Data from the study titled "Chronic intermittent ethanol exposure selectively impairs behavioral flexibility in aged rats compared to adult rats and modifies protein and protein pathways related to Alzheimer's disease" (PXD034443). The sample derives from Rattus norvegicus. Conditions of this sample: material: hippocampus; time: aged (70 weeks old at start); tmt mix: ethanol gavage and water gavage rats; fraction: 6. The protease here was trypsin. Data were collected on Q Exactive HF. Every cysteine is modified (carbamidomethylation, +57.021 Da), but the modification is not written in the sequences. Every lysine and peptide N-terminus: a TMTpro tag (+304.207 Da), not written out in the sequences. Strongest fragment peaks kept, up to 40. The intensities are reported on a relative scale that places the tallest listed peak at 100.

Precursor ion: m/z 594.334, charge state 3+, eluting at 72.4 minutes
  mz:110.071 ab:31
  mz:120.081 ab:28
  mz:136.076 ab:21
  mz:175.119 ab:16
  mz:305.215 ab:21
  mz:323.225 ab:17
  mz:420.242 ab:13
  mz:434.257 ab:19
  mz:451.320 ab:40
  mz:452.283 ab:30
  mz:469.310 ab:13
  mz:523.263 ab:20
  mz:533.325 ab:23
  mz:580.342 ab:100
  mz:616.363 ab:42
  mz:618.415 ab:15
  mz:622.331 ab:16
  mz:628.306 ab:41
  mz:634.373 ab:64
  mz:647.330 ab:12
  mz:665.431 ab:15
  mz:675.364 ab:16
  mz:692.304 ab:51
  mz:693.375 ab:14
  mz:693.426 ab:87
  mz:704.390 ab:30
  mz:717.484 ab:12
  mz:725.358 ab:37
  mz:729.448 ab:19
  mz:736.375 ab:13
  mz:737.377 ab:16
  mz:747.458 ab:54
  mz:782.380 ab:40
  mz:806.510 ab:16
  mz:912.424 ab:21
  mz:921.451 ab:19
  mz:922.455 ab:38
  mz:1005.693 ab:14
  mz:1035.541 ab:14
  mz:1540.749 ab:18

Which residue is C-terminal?
It is arginine (R).

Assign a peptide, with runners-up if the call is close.
EVTLLGQNVNSFR, secure, 99%

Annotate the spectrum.
mz,ion
175.119,y1
523.263,y4
622.331,y5
736.375,y6
921.451,y8
434.257,b1
533.325,b2
634.373,b3
747.458,b4
616.363,b3-H2O
729.448,b4-H2O
120.081,immonium F
305.215,tag ion

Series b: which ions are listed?
b1, b2, b3 and b4.